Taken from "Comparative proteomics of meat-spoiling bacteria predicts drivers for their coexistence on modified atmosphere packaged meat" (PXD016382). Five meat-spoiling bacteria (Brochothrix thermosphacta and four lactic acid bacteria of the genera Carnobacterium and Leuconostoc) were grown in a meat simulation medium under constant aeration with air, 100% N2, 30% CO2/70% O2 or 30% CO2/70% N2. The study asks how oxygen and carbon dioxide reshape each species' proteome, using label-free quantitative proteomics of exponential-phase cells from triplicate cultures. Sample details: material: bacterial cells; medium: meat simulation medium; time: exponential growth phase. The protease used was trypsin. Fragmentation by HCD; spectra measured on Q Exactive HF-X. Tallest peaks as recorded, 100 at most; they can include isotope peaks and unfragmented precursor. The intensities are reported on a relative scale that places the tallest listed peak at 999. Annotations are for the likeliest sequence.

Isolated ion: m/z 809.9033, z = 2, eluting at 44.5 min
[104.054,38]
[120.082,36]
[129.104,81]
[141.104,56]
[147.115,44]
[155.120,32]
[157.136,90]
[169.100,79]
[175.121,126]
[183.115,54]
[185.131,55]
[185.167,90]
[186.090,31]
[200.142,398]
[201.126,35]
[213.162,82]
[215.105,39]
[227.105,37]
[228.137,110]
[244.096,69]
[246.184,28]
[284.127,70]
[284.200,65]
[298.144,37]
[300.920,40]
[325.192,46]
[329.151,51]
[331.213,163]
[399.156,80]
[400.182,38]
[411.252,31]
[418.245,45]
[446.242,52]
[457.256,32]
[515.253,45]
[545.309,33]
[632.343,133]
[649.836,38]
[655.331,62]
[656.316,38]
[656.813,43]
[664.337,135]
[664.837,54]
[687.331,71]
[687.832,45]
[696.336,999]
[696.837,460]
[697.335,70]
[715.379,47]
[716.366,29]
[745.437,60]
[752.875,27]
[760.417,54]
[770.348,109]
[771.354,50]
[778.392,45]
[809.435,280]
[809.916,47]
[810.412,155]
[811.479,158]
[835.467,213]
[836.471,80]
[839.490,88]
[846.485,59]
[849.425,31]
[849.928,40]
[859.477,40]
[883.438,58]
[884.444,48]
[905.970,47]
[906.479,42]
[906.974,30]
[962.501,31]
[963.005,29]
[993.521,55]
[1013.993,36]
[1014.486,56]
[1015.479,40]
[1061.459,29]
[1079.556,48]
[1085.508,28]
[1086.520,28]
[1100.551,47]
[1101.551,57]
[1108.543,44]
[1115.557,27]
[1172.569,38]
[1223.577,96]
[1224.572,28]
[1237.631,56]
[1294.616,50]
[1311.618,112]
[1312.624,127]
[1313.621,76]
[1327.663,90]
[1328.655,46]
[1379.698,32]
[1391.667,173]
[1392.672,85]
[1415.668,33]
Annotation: 175.12 [y1 +R], 331.21 [y3 +GV], 446.24 [y4 +D], 545.31 [y5 +V], 632.34 [y6 +S], 745.44 [y7 +L], 846.49 [y8 +T], 993.52 [y9 +M(ox)], 1108.54 [y10 +D], 1223.58 [y11 +D], 1294.62 [y12 +A], 1391.67 [y13 +P], 696.34 [y13++], 752.88 [y14++ +L], 228.14 [b2 +NL], 325.19 [b3 +P], 1327.66 [y13-CH4SO], 664.34 [y13-CH4SO++], 687.33 [y13-H2O++], 200.14 [a2], 141.10 [internal-PA-CO], 169.10 [internal-PA], 183.12 [internal-LS-H2O], 201.13 [internal-LS], 215.11 [internal-VD], 284.13 [internal-PAD], 399.16 [internal-PADD], 104.05 [imm M], 664.84 [y13-CH4SO++ M+1], 687.83 [y13-H2O++ M+1], 696.84 [y13++ M+1], 697.34 [y13++ M+2], 1224.57 [y11 M+1], 1328.66 [y13-CH4SO M+1], 1392.67 [y13 M+1]
Rank 1: NLPADDM(ox)TLSVDGVR, probability 99%
Theoretical neutral mass: 1617.7668 Da; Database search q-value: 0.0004; Precursor neutral mass: 1617.792 Da; Order not shown by the fragments: G13-V14